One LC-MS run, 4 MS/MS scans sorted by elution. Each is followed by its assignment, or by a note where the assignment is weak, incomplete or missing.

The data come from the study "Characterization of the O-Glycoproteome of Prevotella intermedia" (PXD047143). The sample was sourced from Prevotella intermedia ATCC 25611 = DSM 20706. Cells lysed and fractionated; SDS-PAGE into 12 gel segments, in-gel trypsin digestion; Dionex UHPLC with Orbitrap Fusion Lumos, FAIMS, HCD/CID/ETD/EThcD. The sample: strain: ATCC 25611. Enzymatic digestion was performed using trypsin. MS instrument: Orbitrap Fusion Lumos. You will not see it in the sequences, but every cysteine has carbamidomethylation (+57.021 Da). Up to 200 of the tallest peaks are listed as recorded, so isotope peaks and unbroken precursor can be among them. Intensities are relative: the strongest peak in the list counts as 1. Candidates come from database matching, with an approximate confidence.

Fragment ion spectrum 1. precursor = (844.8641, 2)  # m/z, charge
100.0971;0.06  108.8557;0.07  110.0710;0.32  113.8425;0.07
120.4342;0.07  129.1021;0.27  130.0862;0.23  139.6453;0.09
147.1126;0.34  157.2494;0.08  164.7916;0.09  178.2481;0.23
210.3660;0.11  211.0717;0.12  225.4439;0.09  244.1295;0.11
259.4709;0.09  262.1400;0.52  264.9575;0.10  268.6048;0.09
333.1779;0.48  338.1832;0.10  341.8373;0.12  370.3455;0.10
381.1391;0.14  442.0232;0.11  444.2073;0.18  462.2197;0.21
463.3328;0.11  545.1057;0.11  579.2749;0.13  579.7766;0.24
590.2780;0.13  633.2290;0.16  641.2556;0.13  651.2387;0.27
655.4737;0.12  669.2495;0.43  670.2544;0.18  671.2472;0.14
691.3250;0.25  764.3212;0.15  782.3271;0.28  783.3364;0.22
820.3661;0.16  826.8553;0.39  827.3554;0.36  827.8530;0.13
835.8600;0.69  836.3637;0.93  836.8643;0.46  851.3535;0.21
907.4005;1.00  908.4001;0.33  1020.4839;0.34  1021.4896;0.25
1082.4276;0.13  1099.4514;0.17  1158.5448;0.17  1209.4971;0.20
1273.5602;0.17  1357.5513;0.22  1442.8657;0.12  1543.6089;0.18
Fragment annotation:
110.0710 immonium H
129.1021 y1-H2O
130.0862 y1-NH3
147.1126 y1
211.0717 b2-H2O
244.1295 y2-H2O
262.1400 y2
333.1779 y3
338.1832 int HLS
444.2073 y4-H2O
462.2197 y4
579.2749 y10++
590.2780 y5
641.2556 a6
651.2387 b6-H2O
669.2495 b6
670.2544 b6 isotope
691.3250 y6
764.3212 b7-H2O
782.3271 b7
783.3364 b7 isotope
820.3661 y7
835.8600 precursor-H2O++
836.3637 precursor-H2O++ isotope
836.8643 precursor-H2O++ 2nd isotope
851.3535 b8-H2O
907.4005 y8
908.4001 y8 isotope
1020.4839 y9
1021.4896 y9 isotope
1099.4514 b10
1209.4971 b11-H2O
Likeliest peptide: (ac)-EGSTDHLSETQEADK
Chance of being right: 80%
Also possible: none of these, probability 20%

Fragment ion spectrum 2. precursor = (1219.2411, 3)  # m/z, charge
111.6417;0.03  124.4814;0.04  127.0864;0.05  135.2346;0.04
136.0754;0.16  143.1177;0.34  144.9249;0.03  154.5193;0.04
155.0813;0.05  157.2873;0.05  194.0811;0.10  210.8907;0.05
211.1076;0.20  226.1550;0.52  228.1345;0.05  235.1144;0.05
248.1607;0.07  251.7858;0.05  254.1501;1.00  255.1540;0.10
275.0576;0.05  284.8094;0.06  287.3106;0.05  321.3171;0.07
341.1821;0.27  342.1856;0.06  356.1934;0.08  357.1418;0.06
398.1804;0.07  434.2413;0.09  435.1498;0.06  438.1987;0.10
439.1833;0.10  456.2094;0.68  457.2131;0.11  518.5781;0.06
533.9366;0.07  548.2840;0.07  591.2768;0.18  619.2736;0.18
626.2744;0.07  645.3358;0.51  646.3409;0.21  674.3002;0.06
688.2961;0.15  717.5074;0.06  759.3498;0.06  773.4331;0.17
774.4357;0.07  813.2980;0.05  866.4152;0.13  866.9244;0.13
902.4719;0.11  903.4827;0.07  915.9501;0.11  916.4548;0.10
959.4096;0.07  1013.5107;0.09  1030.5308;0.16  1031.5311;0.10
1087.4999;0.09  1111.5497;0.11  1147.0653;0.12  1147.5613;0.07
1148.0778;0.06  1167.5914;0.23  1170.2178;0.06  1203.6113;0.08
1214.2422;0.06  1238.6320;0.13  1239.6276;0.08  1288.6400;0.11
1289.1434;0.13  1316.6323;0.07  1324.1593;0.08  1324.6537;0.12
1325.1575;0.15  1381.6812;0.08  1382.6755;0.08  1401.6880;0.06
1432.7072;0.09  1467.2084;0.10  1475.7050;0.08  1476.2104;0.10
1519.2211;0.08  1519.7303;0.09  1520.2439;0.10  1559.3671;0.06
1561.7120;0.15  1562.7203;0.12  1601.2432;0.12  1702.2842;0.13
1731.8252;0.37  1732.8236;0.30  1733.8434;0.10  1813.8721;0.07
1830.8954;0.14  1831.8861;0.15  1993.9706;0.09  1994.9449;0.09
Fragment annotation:
136.0754 immonium Y
226.1550 a2
228.1345 int NL
248.1607 y2
254.1501 b2
255.1540 b2 isotope
341.1821 b3
342.1856 b3 isotope
356.1934 int AGNL
398.1804 int PNW
434.2413 y3
438.1987 b4-H2O
439.1833 b4-NH3
456.2094 b4
457.2131 b4 isotope
548.2840 y4
591.2768 a5
619.2736 b5
645.3358 y5
646.3409 y5 isotope
688.2961 b6-H2O
773.4331 y6
774.4357 y6 isotope
866.4152 y14++
866.9244 y14++ isotope
902.4719 y7
903.4827 y7 isotope
915.9501 y15++
916.4548 y15++ isotope
1013.5107 y8-NH3
1030.5308 y8
1031.5311 y8 isotope
1167.5914 y9
1238.6320 y10
1239.6276 y10 isotope
1288.6400 y22++
1289.1434 y22++ isotope
1324.1593 y23++
1324.6537 y23++ isotope
1325.1575 y23++ 2nd isotope
1381.6812 y24++
1401.6880 y11
1467.2084 y26-NH3++
1475.7050 y26++
1476.2104 y26++ isotope
1519.2211 y27++
1519.7303 y27++ isotope
1520.2439 y27++ 2nd isotope
1561.7120 y12
1562.7203 y12 isotope
1731.8252 y14
1732.8236 y14 isotope
1813.8721 y15-NH3
1830.8954 y15
1831.8861 y15 isotope
1993.9706 y16
Likeliest peptide: (+26)-VQSDYSSTDAGNLANLYVGLCYAHQEKPNWTK
Chance of being right: 90%
Share of listed intensity explained: 73%; Order not fixed by the main ion series: V1-Q2, S7-T8, G11-L16, G19-L20, T31-K32

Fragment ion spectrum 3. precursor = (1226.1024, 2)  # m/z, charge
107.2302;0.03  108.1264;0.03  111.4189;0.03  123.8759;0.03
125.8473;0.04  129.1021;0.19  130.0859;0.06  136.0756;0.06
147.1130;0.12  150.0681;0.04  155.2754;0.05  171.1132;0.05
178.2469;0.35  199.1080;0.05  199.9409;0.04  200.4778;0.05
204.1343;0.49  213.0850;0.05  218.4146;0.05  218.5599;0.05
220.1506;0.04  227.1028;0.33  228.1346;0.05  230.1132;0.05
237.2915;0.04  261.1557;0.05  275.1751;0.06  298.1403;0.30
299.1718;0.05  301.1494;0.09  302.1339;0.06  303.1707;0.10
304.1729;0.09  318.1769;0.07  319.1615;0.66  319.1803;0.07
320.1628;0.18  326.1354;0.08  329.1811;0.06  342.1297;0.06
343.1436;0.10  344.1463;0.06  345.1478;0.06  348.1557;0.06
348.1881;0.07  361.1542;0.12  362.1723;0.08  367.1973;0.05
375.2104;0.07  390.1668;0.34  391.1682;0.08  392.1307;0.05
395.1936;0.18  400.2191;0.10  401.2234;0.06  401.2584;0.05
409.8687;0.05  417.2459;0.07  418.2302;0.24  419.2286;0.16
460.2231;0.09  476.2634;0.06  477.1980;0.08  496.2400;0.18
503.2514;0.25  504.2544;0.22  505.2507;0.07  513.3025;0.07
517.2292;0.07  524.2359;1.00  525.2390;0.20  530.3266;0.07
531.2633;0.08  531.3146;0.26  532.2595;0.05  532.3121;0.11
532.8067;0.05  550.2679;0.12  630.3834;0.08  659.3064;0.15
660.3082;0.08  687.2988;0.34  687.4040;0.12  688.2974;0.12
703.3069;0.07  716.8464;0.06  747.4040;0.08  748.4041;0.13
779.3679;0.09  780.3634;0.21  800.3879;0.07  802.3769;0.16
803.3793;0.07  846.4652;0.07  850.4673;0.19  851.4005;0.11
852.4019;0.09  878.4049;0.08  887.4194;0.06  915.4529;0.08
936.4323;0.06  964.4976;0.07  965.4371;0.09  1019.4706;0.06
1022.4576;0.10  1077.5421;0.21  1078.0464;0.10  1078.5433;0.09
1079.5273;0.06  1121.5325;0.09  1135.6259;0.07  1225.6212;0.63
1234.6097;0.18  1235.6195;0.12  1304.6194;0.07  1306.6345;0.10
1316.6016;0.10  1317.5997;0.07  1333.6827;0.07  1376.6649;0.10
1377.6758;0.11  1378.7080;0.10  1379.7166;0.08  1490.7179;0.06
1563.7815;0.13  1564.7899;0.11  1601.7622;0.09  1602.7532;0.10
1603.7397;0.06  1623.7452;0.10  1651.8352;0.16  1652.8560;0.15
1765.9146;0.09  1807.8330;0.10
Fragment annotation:
129.1021 y1-H2O
130.0859 y1-NH3
147.1130 y1
261.1557 y2
343.1436 b3-H2O
348.1881 y3
361.1542 b3
460.2231 b4
531.2633 b5
747.4040 y7
748.4041 y7 isotope
846.4652 y8
1234.6097 y11
1235.6195 y11 isotope
Likeliest peptide: MTQVAINEWAACLDVSQLASNK with an M+2 precursor
Chance of being right: 90%
Molecular formula: C104H169N29O35S2; Share of listed intensity explained: 9%; Order not fixed by the main ion series: M1-Q3, I6-A11, C12-D14, S16-A19

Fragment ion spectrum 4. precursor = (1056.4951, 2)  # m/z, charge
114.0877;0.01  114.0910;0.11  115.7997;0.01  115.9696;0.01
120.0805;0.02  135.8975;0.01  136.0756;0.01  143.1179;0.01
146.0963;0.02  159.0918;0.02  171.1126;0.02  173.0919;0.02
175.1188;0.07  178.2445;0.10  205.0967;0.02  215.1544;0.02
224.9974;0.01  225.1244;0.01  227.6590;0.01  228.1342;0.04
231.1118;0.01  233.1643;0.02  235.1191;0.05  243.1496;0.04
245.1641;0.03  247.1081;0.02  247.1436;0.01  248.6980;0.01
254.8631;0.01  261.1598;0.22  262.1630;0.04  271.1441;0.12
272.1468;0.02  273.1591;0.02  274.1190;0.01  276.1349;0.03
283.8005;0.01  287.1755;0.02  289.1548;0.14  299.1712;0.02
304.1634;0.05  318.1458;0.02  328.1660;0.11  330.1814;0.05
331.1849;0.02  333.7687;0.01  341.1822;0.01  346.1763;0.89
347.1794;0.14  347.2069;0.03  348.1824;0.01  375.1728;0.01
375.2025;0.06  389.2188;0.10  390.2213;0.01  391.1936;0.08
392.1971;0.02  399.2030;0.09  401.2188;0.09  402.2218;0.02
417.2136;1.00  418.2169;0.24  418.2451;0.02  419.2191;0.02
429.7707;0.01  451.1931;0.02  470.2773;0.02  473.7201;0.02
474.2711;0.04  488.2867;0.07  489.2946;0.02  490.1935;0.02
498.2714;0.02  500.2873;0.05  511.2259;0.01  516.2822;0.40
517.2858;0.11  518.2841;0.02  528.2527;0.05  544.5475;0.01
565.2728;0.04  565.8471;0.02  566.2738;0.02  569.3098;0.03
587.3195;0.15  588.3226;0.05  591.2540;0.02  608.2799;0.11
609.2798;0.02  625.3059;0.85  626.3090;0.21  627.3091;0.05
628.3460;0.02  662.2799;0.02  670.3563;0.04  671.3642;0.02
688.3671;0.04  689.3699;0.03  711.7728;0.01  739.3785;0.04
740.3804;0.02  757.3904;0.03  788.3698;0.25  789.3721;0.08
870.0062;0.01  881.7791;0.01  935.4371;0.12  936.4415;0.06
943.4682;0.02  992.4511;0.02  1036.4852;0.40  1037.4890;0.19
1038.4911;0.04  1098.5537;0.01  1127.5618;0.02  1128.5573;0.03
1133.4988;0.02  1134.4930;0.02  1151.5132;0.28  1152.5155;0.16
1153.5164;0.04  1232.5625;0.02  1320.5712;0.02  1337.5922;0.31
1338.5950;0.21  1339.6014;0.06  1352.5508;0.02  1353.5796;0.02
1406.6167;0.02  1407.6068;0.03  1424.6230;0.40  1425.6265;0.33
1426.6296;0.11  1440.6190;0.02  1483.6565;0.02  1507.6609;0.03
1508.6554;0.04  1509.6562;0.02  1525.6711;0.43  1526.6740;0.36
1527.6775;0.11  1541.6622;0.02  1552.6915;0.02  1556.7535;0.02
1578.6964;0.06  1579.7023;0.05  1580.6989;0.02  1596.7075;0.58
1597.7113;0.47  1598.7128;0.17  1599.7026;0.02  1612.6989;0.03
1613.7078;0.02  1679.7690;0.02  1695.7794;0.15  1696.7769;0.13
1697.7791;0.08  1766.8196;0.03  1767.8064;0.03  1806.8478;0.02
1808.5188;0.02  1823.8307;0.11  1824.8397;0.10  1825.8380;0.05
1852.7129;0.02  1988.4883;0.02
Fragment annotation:
114.0910 a1
120.0805 immonium F
136.0756 immonium Y
143.1179 int AV-CO
159.0918 immonium W
171.1126 int AV
173.0919 int AT
175.1188 y1
205.0967 int FG
228.1342 int GAV
235.1191 int PH
261.1598 a2
262.1630 a2 isotope
271.1441 b2-H2O
272.1468 b2-H2O isotope
274.1190 int SW
276.1349 int FGA
289.1548 b2
299.1712 int GAVA
304.1634 y2
328.1660 b3-H2O
346.1763 b3
347.1794 b3 isotope
348.1824 b3 2nd isotope
375.2025 int FGAV
389.2188 a4
390.2213 a4 isotope
391.1936 y3
392.1971 y3 isotope
399.2030 b4-H2O
417.2136 b4
418.2169 b4 isotope
419.2191 b4 2nd isotope
451.1931 int PHSE
488.2867 a5
489.2946 a5 isotope
490.1935 int TSWD
498.2714 b5-H2O
511.2259 y4-NH3
516.2822 b5
517.2858 b5 isotope
518.2841 b5 2nd isotope
528.2527 y4
569.3098 b6-H2O
587.3195 b6
588.3226 b6 isotope
608.2799 y5-NH3
609.2798 y5-NH3 isotope
625.3059 y5
626.3090 y5 isotope
627.3091 y5 2nd isotope
670.3563 b7-H2O
671.3642 b7-H2O isotope
688.3671 b7
689.3699 b7 isotope
757.3904 b8-H2O
788.3698 y6
789.3721 y6 isotope
935.4371 y7
936.4415 y7 isotope
943.4682 b9-H2O
1036.4852 y8
1037.4890 y8 isotope
1038.4911 y8 2nd isotope
1133.4988 y9-H2O
1134.4930 y9-H2O isotope
1151.5132 y9
1152.5155 y9 isotope
1153.5164 y9 2nd isotope
1320.5712 y10-NH3
1337.5922 y10
1338.5950 y10 isotope
1339.6014 y10 2nd isotope
1406.6167 y11-H2O
1407.6068 y11-NH3
1424.6230 y11
1425.6265 y11 isotope
1426.6296 y11 2nd isotope
1507.6609 y12-H2O
1508.6554 y12-NH3
1509.6562 y12-NH3 isotope
1525.6711 y12
1526.6740 y12 isotope
1527.6775 y12 2nd isotope
1578.6964 y13-H2O
1579.7023 y13-H2O isotope
1580.6989 y13-H2O 2nd isotope
1596.7075 y13
1597.7113 y13 isotope
1598.7128 y13 2nd isotope
1599.7026 y13 3rd isotope
1695.7794 y14
1696.7769 y14 isotope
1697.7791 y14 2nd isotope
1766.8196 y15
1823.8307 y16
1824.8397 y16 isotope
1825.8380 y16 2nd isotope
Likeliest peptide: (ac)-VFGAVATSWDTFYPHSER
Chance of being right: 85%
Also possible: none of these, probability 15%
Molecular formula: C98H134N24O29; Share of listed intensity explained: 89%; Order not fixed by the main ion series: V1-F2